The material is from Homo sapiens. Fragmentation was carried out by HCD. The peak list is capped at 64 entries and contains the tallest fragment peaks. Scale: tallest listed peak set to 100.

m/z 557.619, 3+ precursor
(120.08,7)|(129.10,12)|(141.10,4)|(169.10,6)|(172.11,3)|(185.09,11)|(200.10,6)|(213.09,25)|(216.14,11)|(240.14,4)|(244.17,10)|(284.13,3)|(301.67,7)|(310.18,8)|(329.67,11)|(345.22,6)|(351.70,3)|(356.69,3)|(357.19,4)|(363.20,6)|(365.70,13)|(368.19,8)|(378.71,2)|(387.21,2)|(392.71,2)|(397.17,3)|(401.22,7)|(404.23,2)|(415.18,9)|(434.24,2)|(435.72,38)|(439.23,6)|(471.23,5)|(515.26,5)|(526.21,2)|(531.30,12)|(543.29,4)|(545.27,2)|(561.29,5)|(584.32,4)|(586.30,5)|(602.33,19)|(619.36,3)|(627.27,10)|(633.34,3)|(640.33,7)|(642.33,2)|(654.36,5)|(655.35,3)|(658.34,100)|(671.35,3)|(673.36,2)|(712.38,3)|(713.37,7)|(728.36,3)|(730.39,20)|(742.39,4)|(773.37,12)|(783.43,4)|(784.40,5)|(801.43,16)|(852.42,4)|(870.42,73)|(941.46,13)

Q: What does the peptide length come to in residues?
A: 16 residues long.

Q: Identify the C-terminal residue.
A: Lysine [K].

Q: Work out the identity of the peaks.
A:
* 244.17 = y(2)
* 561.29 = y(5)
* 658.34 = y(6)
* 329.67 = y(6)++
* 773.37 = y(7)
* 870.42 = y(8)
* 435.72 = y(8)++
* 941.46 = y(9)
* 471.23 = y(9)++
* 728.36 = y(14)++
* 216.14 = b(2)
* 363.20 = b(3)
* 531.30 = b(5)
* 602.33 = b(6)
* 301.67 = b(6)++
* 730.39 = b(7)
* 365.70 = b(7)++
* 801.43 = b(8)
* 401.22 = b(8)++
* 129.10 = y(1)-H2O
* 640.33 = y(6)-H2O
* 852.42 = y(8)-H2O
* 584.32 = b(6)-H2O
* 712.38 = b(7)-H2O
* 713.37 = b(7)-NH3
* 356.69 = b(7)-H2O++
* 357.19 = b(7)-NH3++
* 784.40 = b(8)-NH3
* 141.10 = internal-PA-CO
* 169.10 = internal-PA
* 172.11 = internal-AQ-CO
* 185.09 = internal-PS
* 200.10 = internal-AQ
* 213.09 = internal-PD
* 240.14 = internal-PAA
* 284.13 = internal-APD
* 368.19 = internal-PAAQ
* 397.17 = internal-PDPS
* 415.18 = internal-PSET
* 439.23 = internal-PAAQA
* 526.21 = internal-PDPSE
* 627.27 = internal-PDPSET
* 120.08 = imm. F

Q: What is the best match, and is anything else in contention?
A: SKFPAAQAPDPSETPK
Conf.: 0.99

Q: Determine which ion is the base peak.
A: Identity of m/z 658.34: y(6) - the last 6 residues (PSETPK), charge 1+.